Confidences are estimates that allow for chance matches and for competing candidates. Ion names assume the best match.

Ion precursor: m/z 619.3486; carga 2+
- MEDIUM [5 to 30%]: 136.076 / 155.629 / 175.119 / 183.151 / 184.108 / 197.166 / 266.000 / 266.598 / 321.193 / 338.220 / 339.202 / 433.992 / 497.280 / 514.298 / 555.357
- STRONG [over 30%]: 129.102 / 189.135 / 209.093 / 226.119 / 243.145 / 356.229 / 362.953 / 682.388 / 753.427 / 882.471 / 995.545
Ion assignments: y1 (175.119), y4 (514.298), y6 (682.388), y7 (753.427), y8 (882.471), y9 (995.545), b2 (243.145), b3 (356.229), b2-17 (226.119), b3-18 (338.220), b3-17 (339.202)
Candidate: NKLEAPAPID(+14.02)R - 50% or NKLEAPAPIDR(+14.02) - 40%
Protein: Glutamine synthetase (glnA, P12425) | Taxon: Bacillus subtilis | Precursor neutral mass: 1236.683 Da

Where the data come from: Source organism: Bacillus subtilis subsp. subtilis str. 168. Conditions of this sample: strain: 168. Proteolytic enzyme: trypsin. Tandem mass spectra were obtained on Q Exactive.